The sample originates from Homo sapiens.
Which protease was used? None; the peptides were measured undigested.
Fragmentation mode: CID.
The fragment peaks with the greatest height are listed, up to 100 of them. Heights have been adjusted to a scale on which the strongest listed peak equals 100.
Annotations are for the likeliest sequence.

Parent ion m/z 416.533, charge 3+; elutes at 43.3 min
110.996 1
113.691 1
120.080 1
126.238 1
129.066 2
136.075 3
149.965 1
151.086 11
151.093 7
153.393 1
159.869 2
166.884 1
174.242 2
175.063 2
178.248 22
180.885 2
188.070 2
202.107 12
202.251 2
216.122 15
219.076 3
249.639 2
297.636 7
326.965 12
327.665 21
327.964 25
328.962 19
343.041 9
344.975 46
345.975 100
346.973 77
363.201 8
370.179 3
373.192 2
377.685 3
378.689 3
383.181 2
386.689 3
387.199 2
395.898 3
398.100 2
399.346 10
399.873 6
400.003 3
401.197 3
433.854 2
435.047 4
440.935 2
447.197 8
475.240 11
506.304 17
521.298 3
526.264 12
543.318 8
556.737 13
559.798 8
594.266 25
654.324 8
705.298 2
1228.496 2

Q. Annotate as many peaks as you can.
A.
* 447.197 = y3
* 594.266 = y4
* 297.636 = y4^2
* 363.201 = b3
* 526.264 = b4
* 654.324 = b5
* 327.665 = b5^2
* 401.197 = b6^2
* 705.298 = y5-NH3
* 120.080 = imm F
* 136.075 = imm Y

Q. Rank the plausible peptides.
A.
1. KSFYQFQHY | 99%

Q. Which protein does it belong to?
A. Exosome RNA helicase MTR4 (MTREX, P42285), residues 587 to 595.

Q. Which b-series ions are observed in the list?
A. b3, b4, b5 and b6.

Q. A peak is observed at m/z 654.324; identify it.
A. mz=654.324; ion=b5; description=the first 5 residues (KSFYQ), charge 1+